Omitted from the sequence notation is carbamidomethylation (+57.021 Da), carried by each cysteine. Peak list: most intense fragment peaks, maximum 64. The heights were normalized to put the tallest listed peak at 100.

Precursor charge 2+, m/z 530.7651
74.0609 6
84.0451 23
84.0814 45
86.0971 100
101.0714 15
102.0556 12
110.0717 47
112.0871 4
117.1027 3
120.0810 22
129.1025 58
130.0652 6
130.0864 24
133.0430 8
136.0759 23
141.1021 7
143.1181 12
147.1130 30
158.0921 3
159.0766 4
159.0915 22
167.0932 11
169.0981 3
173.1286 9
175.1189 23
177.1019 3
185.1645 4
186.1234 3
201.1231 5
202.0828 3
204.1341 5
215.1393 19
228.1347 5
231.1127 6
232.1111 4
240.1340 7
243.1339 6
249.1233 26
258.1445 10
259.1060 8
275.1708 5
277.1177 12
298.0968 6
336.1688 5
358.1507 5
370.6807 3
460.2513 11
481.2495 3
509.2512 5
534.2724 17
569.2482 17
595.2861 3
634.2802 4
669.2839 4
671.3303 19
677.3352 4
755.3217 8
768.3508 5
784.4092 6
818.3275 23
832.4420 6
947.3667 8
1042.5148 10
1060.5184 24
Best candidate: EFLHCVQK
Conf.: 99%
Other candidates: n/a
Calculated mass: 1059.5172 Da | Mass error: -1.4 ppm | Matched intensity: 64% | Bonds covered: 5 of 7 | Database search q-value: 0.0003 | From protein: Carnitine O-palmitoyltransferase 2, mitochondrial (Cpt2, P52825) | Protein's organism: Mus musculus | Residues whose order the peaks leave open: E1-F2, C5-V6
Peak labels: 84.05 (imm(E-H2O)), 84.08 (imm(K-NH3)), 86.10 (imm(L/I)), 101.07 (imm(Q)), 102.06 (a1), 110.07 (imm(H)), 120.08 (imm(F)), 129.10 (y1-H2O), 130.09 (y1-NH3), 133.04 (imm(C(cam))), 147.11 (y1), 228.13 (internal VQ), 249.12 (a2), 258.14 (y2-NH3), 259.11 (b2-H2O), 275.17 (y2), 277.12 (b2), 298.10 (internal HC), 336.17 (y5++), 509.25 (b4-H2O), 534.27 (y4), 669.28 (b5-H2O), 671.33 (y5), 768.35 (b6-H2O), 784.41 (y6), 1060.52 (prec)

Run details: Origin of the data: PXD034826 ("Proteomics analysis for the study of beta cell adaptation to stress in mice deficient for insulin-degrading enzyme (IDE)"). Source organism: Mus musculus. Experimental condition: strain: NOD; material: pancreatic islets. The protein sample was treated with trypsin for digestion. MS used: timsTOF. Charge deconvolution was applied to those fragments whose charge was readable.